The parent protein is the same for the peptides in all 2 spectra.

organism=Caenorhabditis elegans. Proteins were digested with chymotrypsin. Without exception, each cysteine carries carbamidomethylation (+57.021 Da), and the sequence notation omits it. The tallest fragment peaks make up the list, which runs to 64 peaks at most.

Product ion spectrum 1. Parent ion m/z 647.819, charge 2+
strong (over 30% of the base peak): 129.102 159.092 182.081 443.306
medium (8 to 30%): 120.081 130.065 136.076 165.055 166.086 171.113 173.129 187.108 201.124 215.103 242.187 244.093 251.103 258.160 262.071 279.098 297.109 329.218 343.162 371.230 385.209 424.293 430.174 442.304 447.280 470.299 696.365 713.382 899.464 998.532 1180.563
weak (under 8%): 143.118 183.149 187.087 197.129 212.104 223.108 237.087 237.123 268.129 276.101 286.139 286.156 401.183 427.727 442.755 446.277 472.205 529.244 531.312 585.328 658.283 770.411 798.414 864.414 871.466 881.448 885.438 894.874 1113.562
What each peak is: 182.081 y1; 297.109 y2; 242.187 b2; 371.230 b3; 470.299 b4; 585.328 b5; 713.382 b6; 899.464 b7; 998.532 b8; 1113.562 b9; 279.098 y2-H2O; 881.448 b7-H2O; 442.304 a4; 871.466 a7; 343.162 internal VDQ; 401.183 internal WVD; 430.174 internal DQW; 472.205 internal EVDQ; 529.244 internal VDQW; 136.076 imm. Y; 159.092 imm. W
First choice: LKEVDQWVDY [99%]

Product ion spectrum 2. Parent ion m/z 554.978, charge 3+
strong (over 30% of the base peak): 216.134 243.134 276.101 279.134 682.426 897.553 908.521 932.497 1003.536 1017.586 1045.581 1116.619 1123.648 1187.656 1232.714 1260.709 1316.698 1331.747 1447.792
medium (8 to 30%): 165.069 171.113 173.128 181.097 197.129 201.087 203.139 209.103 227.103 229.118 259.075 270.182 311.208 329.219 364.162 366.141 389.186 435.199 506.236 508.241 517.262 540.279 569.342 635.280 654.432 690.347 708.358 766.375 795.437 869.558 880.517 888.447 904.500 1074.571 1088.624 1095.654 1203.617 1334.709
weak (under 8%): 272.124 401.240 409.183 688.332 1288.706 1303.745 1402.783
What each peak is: 540.279 y5; 766.375 y7; 1334.709 y12; 1447.792 y13; 216.134 b2; 329.219 b3; 897.553 b8; 1123.648 b10; 1260.709 b11; 1331.747 b12; 1402.783 b13; 243.134 y2-H2O; 1116.619 y10-H2O; 1316.698 y12-H2O; 311.208 b3-H2O; 869.558 a8; 1095.654 a10; 1232.714 a11; 1303.745 a12; 272.124 internal AAE; 364.162 internal PEH; 409.183 internal EHAA; 435.199 internal PEHA; 506.236 internal PEHAA; 635.280 internal PEHAAE
First choice: SKLAERLVPEHAAEL [99%]

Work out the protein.
ATP synthase subunit d, mitochondrial (atp-5, Q17763).

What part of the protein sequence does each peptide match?
SKLAERLVPEHAAEL (16-30), LKEVDQWVDY (92-101).

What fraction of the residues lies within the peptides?
25 of 191 residues (13%).